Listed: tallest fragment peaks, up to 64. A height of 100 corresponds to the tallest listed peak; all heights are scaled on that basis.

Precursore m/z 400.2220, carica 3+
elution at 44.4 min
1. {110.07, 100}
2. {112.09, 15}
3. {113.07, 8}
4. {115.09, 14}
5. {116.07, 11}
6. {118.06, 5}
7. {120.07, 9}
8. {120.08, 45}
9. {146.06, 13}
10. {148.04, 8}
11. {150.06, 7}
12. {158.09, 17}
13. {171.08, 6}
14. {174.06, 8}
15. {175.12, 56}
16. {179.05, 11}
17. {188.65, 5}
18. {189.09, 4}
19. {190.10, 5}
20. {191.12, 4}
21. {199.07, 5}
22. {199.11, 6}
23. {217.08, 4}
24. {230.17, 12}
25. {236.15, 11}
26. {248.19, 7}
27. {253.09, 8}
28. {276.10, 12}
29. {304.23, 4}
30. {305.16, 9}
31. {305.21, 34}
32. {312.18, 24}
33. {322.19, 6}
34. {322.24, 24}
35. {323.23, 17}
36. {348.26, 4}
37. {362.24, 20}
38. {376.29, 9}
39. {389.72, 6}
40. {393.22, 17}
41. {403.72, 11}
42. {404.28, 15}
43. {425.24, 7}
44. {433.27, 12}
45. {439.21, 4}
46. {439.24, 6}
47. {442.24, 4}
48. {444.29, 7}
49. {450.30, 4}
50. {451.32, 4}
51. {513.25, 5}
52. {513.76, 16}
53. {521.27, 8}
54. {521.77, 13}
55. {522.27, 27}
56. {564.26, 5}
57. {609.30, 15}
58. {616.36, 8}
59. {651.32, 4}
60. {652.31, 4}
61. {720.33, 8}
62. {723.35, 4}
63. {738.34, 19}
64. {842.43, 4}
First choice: [TMTpro]-RESEAFR
Reliability: 99%
Formula: C45[13C]7H84N14[15N]2O16 | Calculated mass: 1197.6427 Da | Precursor error: +1.2 ppm | Share of listed intensity explained: 36% | Bonds covered: 6 of 6 | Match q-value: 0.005 | Neutral mass: 1197.644 Da
Annotated peaks:
  175.12 y1
  322.19 y2
  393.22 y3
  522.27 y4
  609.30 y5
  738.34 y6
  403.72 b4^2
  439.24 b5^2
  158.09 y1-17
  305.16 y2-17
  720.33 y6-18
  112.09 immonium R-17
  120.08 immonium F
  305.21 cleaved tag

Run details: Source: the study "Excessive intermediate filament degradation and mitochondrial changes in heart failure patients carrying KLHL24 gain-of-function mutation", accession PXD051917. The sample was taken from Homo sapiens. Proteolytic enzyme: trypsin. Acquisition details: instrument Orbitrap Exploris 480, fragmentation HCD.